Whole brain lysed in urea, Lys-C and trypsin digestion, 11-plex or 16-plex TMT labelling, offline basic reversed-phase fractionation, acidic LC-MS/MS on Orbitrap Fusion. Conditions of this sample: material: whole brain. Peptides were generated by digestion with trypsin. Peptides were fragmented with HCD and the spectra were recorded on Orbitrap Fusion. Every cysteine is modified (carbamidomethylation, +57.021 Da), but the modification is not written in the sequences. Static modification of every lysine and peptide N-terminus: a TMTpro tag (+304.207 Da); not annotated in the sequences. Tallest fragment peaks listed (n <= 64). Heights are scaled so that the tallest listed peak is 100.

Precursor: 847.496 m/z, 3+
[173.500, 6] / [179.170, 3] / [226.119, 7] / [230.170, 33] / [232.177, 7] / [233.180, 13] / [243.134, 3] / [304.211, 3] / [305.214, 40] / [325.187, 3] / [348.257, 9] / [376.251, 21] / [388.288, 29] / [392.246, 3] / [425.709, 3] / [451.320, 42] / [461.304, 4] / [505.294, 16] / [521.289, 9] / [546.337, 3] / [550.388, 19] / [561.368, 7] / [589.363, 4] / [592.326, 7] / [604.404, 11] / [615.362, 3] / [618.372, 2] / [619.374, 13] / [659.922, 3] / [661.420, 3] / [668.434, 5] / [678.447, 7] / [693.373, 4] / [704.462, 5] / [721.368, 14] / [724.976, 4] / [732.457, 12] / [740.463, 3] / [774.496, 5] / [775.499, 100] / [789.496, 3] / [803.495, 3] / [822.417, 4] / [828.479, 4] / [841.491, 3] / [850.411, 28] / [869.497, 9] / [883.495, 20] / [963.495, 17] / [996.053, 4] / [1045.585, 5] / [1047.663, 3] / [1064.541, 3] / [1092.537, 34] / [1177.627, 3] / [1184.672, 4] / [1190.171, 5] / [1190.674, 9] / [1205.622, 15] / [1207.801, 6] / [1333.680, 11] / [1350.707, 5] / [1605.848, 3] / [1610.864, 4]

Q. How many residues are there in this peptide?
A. Residues: 14.

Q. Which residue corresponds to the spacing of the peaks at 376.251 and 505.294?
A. For a gap of 129.043, the match is glutamate (E), with residue mass 129.043.

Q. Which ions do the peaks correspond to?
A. int(PQ) 226.119 | int(EL) 243.134 | tag ion 305.214 | int(PQV) 325.187 | a(1) 348.257 | b(1) 376.251 | y(1) 451.320 | b(2) 505.294 | y(2) 550.388 | int(QK) 561.368 | b(3) 592.326 | y(5) 2+ 604.404 | y(6)-NH3 2+ 659.922 | y(3)-NH3 661.420 | y(6) 2+ 668.434 | y(3) 678.447 | a(4) 693.373 | b(4) 721.368 | y(7) 2+ 724.976 | y(4) 775.499 | y(8) 2+ 789.496 | int(EIQK) 803.495 | a(5) 822.417 | precursor-H2O 3+ 841.491 | b(5) 850.411 | b(10) 2+ 883.495 | b(6) 963.495 | b(12) 2+ 996.053 | b(13) 2+ 1045.585 | a(7) 1064.541 | b(7) 1092.537 | a(8) 1177.627 | b(8) 1205.622 | y(5) 1207.801 | b(9) 1333.680

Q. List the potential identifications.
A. AESEELEIQKPQVK
Estimated probability: 99%

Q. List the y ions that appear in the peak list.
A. y1, y2, y3, y4, y5, y6, y7 and y8.